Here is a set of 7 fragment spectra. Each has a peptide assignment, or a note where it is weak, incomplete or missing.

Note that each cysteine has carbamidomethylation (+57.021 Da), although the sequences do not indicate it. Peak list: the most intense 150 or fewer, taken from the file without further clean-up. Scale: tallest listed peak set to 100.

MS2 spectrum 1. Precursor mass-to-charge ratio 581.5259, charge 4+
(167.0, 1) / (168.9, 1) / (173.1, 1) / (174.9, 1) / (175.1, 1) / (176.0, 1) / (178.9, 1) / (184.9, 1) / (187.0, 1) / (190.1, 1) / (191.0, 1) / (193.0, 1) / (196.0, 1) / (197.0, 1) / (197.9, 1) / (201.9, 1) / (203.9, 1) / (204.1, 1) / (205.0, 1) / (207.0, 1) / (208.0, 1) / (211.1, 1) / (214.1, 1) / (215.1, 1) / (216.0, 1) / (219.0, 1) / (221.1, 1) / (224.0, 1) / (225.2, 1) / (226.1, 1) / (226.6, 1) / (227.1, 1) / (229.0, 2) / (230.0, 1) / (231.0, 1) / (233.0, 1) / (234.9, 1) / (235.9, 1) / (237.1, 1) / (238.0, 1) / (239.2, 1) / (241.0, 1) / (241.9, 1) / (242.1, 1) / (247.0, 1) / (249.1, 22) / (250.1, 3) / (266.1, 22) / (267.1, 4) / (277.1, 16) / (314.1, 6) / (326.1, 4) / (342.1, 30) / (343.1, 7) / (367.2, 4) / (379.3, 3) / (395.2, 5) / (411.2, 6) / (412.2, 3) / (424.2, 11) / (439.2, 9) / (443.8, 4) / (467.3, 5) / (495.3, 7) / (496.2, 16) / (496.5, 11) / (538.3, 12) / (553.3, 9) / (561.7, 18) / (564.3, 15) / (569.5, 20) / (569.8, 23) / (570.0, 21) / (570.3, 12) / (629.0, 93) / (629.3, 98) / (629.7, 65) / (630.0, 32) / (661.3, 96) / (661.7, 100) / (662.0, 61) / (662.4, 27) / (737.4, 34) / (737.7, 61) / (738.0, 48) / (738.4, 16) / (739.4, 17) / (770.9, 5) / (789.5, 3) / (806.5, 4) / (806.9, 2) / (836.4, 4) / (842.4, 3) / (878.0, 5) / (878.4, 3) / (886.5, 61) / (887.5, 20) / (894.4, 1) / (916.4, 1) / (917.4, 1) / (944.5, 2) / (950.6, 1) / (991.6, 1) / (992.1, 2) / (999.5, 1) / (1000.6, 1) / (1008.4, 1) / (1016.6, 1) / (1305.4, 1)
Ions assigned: y3 +GYK (367.2) | y4 +G (424.2) | y7 +LHD (789.5) | y7^2 (395.2) | y14^2 (770.9) | y15^2 +A (806.5) | y16^3 +A (561.7) | y18^3 +MA (629.3) | y19^3 +P (661.7) | y21^3 +D(-h2o)M (737.7) | b3 +ID(-h2o)M (342.1) | b4 +P (439.2) | b5 +M (570.0) | b10^2 (496.2) | a3 (314.1)
Possible peptides:
* ID(-h2o)MPMAAAAHEVESVLHDGGYK	fairly high, 85%
Theoretical neutral mass: 2322.0773 Da
Cleavages seen: 11 of 21
Order not fixed by the main ion series: D2-M3, A9-H10, E11-V15, L16-D18, G20-K22

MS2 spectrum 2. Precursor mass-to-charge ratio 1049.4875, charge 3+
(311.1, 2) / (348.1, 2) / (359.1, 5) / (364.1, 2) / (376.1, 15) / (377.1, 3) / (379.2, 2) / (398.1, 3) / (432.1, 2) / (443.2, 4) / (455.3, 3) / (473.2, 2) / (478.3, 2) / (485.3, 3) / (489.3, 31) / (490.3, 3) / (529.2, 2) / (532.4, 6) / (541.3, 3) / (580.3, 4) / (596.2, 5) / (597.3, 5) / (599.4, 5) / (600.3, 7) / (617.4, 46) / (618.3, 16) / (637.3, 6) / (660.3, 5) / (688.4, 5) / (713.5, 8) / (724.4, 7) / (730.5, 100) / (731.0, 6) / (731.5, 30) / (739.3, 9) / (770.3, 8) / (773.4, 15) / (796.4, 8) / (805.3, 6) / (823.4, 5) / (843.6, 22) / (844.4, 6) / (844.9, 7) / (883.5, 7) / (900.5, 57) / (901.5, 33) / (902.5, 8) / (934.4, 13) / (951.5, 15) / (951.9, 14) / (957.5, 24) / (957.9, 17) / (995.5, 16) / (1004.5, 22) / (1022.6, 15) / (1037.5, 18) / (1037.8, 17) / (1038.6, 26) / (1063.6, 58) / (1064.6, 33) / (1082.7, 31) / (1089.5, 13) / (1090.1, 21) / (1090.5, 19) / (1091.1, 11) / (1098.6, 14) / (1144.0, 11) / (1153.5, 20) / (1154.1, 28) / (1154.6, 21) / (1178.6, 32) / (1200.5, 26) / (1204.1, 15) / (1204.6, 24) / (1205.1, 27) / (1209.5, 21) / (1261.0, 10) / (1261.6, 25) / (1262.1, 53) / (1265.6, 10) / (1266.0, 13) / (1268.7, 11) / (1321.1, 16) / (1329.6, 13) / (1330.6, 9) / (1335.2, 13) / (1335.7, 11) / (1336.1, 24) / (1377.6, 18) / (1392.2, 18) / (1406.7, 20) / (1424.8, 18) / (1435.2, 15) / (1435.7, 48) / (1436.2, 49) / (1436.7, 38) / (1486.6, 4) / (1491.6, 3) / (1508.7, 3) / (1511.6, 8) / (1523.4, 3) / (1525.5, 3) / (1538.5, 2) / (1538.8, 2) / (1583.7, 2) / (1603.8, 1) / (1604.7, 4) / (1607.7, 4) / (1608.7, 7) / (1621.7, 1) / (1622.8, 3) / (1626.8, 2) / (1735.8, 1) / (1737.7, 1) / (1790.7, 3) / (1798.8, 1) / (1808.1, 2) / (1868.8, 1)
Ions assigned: y3 +NSR (376.1) | y4 +I (489.3) | y5 +Q (617.4) | y6 +L (730.5) | y7 +I (843.6) | y8 +G (900.5) | y9 +Y (1063.6) | y9^2 (532.4) | y10 +D (1178.6) | y14 (1538.8) | y18^2 (1004.5) | y20^2 +AT (1090.1) | y21^2 +Q (1154.1) | y22^2 +T (1205.1) | y23^2 +N (1261.6) | y24^2 +F (1335.2) | y25^2 +N (1392.2) | y26^2 +S (1435.7) | y26^3 (957.5) | b3 +FES (364.1) | b4 +N (478.3) | b6 +FN (739.3) | b14 (1608.7) | b17^2 +DGS (934.4) | b23^2 (1266.0) | b24^2 +Q (1329.6) | y3-NH3 (359.1) | y5-H2O (599.4) | y5-NH3 (600.3) | y6-NH3 (713.5) | y8-NH3 (883.5) | y13-NH3 (1406.7) | y15-NH3 (1622.8) | b7-NH3 (823.4) | a5 (597.3) | b8-NH3 or y26-H2O^3 (951.5) | b22-NH3^2 or b22-H2O^2 (1200.5) | b24-NH3^2 or b24-H2O^2 (1321.1) | y3+i (377.1) | y4+i (490.3) | y5+i (618.3) | y7+i (844.4) | y8+i (901.5) | y9+i (1064.6)
Possible peptides:
* FESNFNTQATN(-nh3)RNTDGSTDYGILQINSR	very low, 25%
* FESNFNTQATNRN(-nh3)TDGSTDYGILQINSR	very low, 25%
* FESNFNTQ(-nh3)ATNRNTDGSTDYGILQINSR	very low, 15%

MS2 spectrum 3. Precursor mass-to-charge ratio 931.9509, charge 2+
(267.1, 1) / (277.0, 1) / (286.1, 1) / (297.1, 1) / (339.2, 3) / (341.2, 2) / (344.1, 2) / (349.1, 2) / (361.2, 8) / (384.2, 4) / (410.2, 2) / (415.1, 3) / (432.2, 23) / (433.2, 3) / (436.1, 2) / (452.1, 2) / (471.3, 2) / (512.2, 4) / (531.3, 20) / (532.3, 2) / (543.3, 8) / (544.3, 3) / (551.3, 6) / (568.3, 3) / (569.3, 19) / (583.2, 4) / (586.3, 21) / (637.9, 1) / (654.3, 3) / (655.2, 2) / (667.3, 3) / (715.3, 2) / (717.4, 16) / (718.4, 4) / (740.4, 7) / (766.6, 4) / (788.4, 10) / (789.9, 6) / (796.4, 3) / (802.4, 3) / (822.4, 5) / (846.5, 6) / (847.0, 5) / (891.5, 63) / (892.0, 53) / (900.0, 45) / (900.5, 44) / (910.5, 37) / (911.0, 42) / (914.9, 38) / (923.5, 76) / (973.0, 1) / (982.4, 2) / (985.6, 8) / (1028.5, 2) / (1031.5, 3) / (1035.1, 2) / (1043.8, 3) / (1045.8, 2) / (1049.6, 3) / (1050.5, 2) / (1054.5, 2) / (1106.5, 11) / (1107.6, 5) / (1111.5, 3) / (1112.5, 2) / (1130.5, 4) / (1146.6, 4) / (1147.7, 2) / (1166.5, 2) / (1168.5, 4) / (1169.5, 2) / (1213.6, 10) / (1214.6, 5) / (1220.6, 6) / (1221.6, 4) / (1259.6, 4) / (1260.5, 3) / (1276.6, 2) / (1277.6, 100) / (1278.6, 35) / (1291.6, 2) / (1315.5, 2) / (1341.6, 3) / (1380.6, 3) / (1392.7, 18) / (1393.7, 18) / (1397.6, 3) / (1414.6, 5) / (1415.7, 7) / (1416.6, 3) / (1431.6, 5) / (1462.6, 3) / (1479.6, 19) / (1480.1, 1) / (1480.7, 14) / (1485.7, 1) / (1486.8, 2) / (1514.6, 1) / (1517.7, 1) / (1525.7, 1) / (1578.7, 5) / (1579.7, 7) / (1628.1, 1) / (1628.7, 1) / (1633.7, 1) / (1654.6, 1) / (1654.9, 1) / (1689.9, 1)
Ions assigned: y2 +WR (361.2) | y3 +A (432.2) | y4 +V (531.3) | y5 +W (717.4) | y6 +A (788.4) | y8 +M(ox)N (1049.6) | y9 +G (1106.5) | y10 +N (1220.6) | y11 +G (1277.6) | y12 +D (1392.7) | y13 +S (1479.6) | y14 +V (1578.7) | y14^2 (789.9) | y15^2 +I (846.5) | b3 +(carb)-KIV (384.2) | b4 +S (471.3) | b5 +D (586.3) | b11 (1146.6) | b13 +WV (1431.6) | y2-NH3 (344.1) | y3-NH3 (415.1) | y8-H2O (1031.5) | y11-H2O (1259.6) | y13-NH3 (1462.6) | b5-H2O (568.3) | b5-NH3 (569.3) | b8-H2O (796.4) | b12-NH3 (1315.5) | b13-NH3 (1414.6) | b14-NH3 (1485.7) | y3+i (433.2) | y4+i (532.3) | y5+i (718.4) | y8+i (1050.5) | y9+i (1107.6) | b11+i (1147.7) | y10+i (1221.6) | y11+i (1278.6) | y12+i (1393.7)
Possible peptides:
* (carb)-KIVSDGNGM(ox)NAWVAWR	fairly high, 90%
Theoretical neutral mass: 1861.8894 Da
Cleavages seen: 13 of 15
Source protein: Lysozyme C (LYZ, P00698)
Order not fixed by the main ion series: M9-N10, W15-R16

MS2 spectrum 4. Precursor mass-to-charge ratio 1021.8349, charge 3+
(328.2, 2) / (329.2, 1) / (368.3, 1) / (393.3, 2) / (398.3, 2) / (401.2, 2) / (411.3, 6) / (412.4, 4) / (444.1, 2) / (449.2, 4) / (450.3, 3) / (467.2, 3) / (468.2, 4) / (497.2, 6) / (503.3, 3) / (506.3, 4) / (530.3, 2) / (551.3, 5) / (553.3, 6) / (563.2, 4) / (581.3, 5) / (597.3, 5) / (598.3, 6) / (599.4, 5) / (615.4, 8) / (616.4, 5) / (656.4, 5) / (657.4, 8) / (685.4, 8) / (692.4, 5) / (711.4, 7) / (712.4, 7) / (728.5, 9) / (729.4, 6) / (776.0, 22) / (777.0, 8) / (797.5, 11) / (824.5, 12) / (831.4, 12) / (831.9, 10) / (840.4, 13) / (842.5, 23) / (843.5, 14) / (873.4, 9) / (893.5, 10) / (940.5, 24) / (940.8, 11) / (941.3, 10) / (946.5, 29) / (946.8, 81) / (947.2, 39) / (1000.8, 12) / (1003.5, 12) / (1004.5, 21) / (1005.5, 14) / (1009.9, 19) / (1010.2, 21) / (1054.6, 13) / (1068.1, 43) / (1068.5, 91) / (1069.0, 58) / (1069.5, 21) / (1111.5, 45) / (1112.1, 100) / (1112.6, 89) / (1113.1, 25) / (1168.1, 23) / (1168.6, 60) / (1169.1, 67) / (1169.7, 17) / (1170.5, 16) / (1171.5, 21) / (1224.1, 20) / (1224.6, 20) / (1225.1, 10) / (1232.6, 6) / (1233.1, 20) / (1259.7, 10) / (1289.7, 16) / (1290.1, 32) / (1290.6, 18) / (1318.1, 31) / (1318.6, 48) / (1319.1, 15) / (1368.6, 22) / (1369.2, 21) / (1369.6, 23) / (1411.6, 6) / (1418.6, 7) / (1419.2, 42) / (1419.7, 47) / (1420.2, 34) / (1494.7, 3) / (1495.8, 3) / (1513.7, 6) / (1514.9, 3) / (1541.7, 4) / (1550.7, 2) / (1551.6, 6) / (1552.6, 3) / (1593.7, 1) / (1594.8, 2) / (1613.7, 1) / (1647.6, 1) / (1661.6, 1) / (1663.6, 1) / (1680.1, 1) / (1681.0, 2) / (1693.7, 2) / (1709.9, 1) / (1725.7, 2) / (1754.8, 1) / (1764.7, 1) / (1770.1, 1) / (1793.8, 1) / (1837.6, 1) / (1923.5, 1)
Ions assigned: y6 (656.4) | y7 +W (842.5) | y9 +PD (1054.6) | y13 (1550.7) | y13^2 (776.0) | y14^2 +Q(deam) (840.4) | y18^2 (1068.5) | y19^2 +S (1112.1) | y20^2 +L (1168.6) | y21^2 +Q (1232.6) | y22^2 +N (1289.7) | y23^2 +G (1318.1) | y24^2 +T (1368.6) | y25^2 +T (1419.2) | y25^3 (946.8) | b3 +LIT (328.2) | b7 (728.5) | b14 (1513.7) | b20^2 (1111.5) | y5-H2O (581.3) | y8-NH3 (940.5) | y14-H2O^2 (831.4) | b4-H2O (411.3) | b5-H2O (468.2) | b7-NH3 (711.4) | b14-H2O (1495.8) | y7-H2O or b8-NH3 (824.5) | y7+i (843.5) | b14+i (1514.9)
Possible peptides:
* LITTGNQLSPDMIQ(deam)PDHFPDWGPNIQK	fairly high, 90%
Theoretical neutral mass: 3062.4808 Da
Cleavages seen: 13 of 26
Source protein: Heterodisulfide reductase subunit C (BAE27_00990, A0A1E7YQU1)
Order not fixed by the main ion series: P10-I13, P15-F18, P19-D20, G22-K27

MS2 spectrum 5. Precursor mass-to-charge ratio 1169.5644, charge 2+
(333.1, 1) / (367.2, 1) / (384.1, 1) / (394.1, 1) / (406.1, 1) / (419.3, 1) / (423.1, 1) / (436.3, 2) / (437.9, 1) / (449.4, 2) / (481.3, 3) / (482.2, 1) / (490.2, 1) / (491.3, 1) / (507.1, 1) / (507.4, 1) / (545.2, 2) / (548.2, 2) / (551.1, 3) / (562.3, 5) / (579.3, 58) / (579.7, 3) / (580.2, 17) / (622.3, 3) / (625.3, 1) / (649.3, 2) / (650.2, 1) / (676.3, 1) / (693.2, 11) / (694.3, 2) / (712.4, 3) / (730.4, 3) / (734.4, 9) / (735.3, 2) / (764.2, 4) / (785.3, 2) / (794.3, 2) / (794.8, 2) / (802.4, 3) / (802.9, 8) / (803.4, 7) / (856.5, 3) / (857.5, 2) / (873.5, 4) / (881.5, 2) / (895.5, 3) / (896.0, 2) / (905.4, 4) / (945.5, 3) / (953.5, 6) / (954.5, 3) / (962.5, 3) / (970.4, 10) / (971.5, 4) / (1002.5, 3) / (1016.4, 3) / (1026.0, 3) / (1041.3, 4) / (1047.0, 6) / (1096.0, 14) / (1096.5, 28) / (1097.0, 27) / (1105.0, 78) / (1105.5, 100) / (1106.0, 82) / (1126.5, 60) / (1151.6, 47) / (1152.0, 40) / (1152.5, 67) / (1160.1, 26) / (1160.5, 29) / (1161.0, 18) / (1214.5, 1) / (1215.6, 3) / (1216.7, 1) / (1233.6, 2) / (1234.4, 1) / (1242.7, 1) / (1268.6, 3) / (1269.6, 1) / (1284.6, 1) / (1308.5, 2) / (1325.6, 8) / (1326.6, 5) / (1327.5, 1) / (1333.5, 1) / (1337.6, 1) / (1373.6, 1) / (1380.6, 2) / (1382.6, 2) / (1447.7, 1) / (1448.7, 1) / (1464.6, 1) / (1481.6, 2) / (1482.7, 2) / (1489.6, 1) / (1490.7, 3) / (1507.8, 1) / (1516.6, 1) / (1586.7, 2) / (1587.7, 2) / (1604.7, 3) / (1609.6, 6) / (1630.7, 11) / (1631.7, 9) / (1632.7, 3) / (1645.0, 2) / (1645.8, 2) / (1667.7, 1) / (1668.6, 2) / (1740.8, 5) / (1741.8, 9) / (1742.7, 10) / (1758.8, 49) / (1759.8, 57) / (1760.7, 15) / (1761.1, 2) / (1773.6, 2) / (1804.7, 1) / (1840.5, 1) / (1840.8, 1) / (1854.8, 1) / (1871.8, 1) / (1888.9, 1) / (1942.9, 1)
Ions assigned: y4 (449.4) | y5 +V (548.2) | y6 +W (734.4) | y8 +GN (905.4) | y10 +SL (1105.5) | y11 +Y (1268.6) | y12 +G (1325.6) | y15 +N(deam)YR (1759.8) | b5 (579.3) | b13 (1490.7) | b14 +N (1604.7) | b14^2 (802.9) | b16^2 +WV (945.5) | b19^2 +CAA (1096.5) | y15-H2O (1741.8) | b5-NH3 (562.3) | b10-H2O (1215.6) | b14-NH3 (1587.7) | a4 (436.3) | precursor-H2O^2 (1160.5) | y6+i (735.3) | b10-H2O+i (1216.7) | y11+i (1269.6) | y12+i (1326.6) | y15-H2O+i (1742.7) | y15+i (1760.7)
Possible peptides:
* RHGLDN(deam)YRGYSLGNWVCAAK	fairly high, 85%
Theoretical neutral mass: 2337.1073 Da
Cleavages seen: 10 of 19
Source protein: Lysozyme C (LYZ, P00698)
Order not fixed by the main ion series: R1-D5, N6-R8, S11-L12, C17-A19

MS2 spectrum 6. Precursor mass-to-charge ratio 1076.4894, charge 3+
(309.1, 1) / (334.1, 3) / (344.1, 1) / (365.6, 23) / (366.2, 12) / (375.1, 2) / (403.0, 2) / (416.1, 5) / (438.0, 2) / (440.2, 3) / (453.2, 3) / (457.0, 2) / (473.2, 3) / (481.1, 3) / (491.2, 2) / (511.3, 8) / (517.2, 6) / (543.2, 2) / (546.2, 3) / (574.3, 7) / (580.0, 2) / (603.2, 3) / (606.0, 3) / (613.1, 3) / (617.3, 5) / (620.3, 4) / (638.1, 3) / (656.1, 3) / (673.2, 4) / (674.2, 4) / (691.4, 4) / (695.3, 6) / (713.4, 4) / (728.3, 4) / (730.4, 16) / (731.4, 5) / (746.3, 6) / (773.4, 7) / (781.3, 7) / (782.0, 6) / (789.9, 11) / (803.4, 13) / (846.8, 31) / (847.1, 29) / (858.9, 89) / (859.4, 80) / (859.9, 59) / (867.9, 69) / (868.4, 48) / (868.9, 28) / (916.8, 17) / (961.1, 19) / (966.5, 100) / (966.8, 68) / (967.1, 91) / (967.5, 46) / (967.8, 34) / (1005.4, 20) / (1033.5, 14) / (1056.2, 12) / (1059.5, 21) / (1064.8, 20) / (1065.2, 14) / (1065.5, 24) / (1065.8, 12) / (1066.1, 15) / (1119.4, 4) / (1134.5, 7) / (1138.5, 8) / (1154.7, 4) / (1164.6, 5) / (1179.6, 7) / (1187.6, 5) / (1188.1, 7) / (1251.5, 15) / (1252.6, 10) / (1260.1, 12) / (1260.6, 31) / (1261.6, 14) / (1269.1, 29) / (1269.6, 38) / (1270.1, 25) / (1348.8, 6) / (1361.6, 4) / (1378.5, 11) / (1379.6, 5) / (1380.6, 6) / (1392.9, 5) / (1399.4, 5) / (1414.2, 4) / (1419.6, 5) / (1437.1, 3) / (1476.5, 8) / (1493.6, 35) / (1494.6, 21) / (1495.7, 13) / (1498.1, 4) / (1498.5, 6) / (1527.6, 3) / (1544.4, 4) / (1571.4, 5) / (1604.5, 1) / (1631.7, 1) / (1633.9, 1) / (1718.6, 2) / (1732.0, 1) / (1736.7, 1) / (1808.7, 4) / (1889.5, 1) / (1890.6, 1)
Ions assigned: y4 (416.1) | y5 +T (517.2) | y7 +GR (730.4) | y7^2 (365.6) | y12^2 (746.3) | y14^2 +SR (867.9) | y20^2 (1187.6) | y21^2 +Y (1269.6) | y21^3 (846.8) | y25^3 (966.5) | b7 (691.4) | b13 (1378.5) | b14 +N(deam) (1493.6) | b16 +SR (1736.7) | y7-NH3 (713.4) | y14-H2O^2 (858.9) | y21-H2O^2 (1260.1) | b7-NH3 (674.2) | b13-NH3 (1361.6) | b15-H2O^2 (782.0) | y15-H2O^2 or y15-NH3^2 (916.8) | y7+i (731.4) | b13+i (1379.6) | b14+i (1494.6)
Possible peptides:
* NTDGSTDYGILQIN(deam)SRWWCNDGRTPGSR	medium, 75%
* NTDGSTDYGILQ(deam)INSRWWCNDGRTPGSR	very low, 5%
Source protein: Lysozyme C (LYZ, P00698)

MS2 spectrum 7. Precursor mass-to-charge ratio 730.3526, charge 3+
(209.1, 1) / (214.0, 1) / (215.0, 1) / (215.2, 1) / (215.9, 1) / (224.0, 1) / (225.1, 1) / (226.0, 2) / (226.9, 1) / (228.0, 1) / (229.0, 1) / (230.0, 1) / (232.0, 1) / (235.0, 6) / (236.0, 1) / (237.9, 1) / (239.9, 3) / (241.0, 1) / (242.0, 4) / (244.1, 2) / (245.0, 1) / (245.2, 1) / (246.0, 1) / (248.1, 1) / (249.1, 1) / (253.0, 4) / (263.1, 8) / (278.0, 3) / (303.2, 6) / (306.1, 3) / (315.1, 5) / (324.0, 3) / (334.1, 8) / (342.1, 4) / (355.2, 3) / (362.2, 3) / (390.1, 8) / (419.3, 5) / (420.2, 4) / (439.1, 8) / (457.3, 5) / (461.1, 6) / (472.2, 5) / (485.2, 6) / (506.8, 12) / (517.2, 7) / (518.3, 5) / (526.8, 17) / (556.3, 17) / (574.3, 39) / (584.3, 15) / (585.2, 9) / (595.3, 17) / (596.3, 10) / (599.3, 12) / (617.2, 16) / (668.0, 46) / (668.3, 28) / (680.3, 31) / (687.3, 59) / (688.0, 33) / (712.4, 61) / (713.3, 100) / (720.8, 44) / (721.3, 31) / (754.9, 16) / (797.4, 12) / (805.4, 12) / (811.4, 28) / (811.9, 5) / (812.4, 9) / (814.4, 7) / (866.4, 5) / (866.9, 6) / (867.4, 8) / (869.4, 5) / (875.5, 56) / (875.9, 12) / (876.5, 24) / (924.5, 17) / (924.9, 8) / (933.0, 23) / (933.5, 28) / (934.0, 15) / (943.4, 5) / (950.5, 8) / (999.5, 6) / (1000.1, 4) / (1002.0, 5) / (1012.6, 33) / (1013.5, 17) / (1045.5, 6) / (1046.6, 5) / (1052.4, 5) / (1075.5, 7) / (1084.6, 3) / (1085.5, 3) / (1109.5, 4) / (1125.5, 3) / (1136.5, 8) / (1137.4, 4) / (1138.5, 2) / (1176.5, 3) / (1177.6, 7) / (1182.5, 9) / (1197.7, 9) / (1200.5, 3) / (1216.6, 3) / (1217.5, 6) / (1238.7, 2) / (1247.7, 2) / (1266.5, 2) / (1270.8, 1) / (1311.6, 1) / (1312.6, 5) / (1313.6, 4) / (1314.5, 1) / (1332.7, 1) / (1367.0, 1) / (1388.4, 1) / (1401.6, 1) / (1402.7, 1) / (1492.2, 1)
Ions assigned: y2 +RK (303.2) | y4 +YE (595.3) | y6 +TD (811.4) | y7 +L (924.5) | y9^2 +DK (584.3) | y10 +A (1238.7) | y14^2 (811.9) | y15^2 +Q (875.9) | y17^2 +HD (1002.0) | y17^3 (668.3) | b3 +DAH (324.0) | b4 +D (439.1) | b6 +QI (680.3) | b3-H2O (306.1) | b8-NH3 (805.4) | y15-NH3^2 or y15-H2O^2 (867.4) | y16^2 or b9-H2O (933.5)
Possible peptides:
* DAHDQIAAQ(deam)ADKLTDYERK	low, 60%
* DAHDQIAAQADKLTDYERK at M+1	very low, 30%
Source protein: Phage shock protein A (BAE27_15625, A0A1E7YIJ3)

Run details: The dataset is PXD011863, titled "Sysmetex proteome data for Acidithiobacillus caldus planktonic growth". This one is from Acidithiobacillus caldus. Part of a biomining project studying planktonic and mineral-attached (biofilm) cells of acidophilic bacteria during chalcopyrite bioleaching, alone or in combinations and inoculation orders. This dataset holds proteomes of planktonic Acidithiobacillus caldus cells. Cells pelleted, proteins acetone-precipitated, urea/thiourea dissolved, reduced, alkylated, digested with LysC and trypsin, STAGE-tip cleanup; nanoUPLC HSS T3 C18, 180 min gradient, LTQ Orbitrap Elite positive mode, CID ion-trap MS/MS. For digestion, trypsin was used. Mass spectrometer used: LTQ Orbitrap Elite. Fragments were measured at unit resolution, so match them within 0.5 m/z.